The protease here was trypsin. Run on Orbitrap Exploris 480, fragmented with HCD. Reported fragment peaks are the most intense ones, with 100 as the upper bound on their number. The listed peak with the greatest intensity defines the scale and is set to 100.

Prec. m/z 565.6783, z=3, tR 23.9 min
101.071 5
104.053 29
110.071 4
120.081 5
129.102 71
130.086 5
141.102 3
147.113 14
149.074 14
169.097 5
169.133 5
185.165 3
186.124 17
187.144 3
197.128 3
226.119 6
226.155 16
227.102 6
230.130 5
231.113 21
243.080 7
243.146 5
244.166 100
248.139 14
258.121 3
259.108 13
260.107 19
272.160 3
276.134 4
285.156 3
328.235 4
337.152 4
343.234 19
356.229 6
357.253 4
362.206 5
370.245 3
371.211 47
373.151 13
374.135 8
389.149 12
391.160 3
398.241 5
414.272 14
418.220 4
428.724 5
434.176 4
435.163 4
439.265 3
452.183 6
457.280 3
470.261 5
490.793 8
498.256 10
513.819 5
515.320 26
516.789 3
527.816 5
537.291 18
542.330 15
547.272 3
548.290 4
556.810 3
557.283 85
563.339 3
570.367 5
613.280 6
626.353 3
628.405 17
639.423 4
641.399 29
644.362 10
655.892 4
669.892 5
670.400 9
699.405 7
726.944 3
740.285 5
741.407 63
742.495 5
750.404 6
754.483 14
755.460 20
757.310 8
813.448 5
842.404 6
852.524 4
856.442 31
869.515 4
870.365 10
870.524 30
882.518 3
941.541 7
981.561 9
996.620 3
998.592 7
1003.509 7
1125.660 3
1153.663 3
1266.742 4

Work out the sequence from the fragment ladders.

Given a precursor m/z of 565.6783 and a charge of 3+, the neutral mass equals 1694.013 Da.

y-ion series, C-terminus onward, starting at 19.018 (water plus a proton):
y1 147.113: +128.095 = K
y2 244.166: +97.053 = P
y3 357.253: +113.087 = L/I
y 542.330: +185.077 = tentatively A + N, or G + Q, order unknown
y 641.399: +99.069 = V
y 754.483: +113.084 = L/I
y 996.620: +242.137 = tentatively E + L/I, or K + N, order unknown
y 1125.660: +129.040 = E
Gap between the last y ion and the whole peptide (MH+): 569.36 = unidentified residues

The b series is read from the N-terminus and starts from a proton (1.007):
b2 186.124: +185.117 = tentatively G + K, order unknown
b3 243.146: +57.022 = G
b4 356.229: +113.083 = L/I
b5 457.280: +101.051 = T
b6 570.367: +113.087 = L/I
b7 699.405: +129.038 = E
b8 813.448: +114.043 = N
b9 941.541: +128.093 = K

The steps fix {185.117}GLTLENKLV{185.077}LPK, where a mass stands for residues that they leave open. Each L may be isoleucine.

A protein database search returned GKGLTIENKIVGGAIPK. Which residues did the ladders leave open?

GK weighs 185.116, for the gap of 185.117.
GGA weighs 185.080, for the gap of 185.077.
The whole peptide comes to 1694.009 Da, against 1694.013 measured.

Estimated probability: 0.99
Interpreted peaks: 129.102 = y1-H2O+, 130.086 = y1-NH3+, 147.113 = y1+, 169.097 = b2-NH3+, 186.124 = b2+, 226.119 = b3-NH3+, 226.155 = y2-H2O+, 243.146 = b3+, 244.166 = y2+, 272.160 = internal GLT, 285.156 = internal VGGA, 328.235 = a4+, 356.229 = b4+, 357.253 = y3+, 439.265 = b5-H2O+, 457.280 = b5+, 527.816 = b10++, 542.330 = y6+, 563.339 = y11++, 570.367 = b6+, 641.399 = y7+, 669.892 = b14++, 670.400 = y13++, 699.405 = b7+, 726.944 = y14++, 754.483 = y8+, 755.460 = y15++, 813.448 = b8+, 941.541 = b9+, 996.620 = y10+, 1125.660 = y11+
Probably mixed in: MQEILTAPVK/2 at m/z 565.32, with 260.107 = b2+, 343.234 = y3+, 389.149 = b3+, 414.272 = y4+, 515.320 = y5+, 628.405 = y6+, 870.524 = y8+, 998.592 = y9+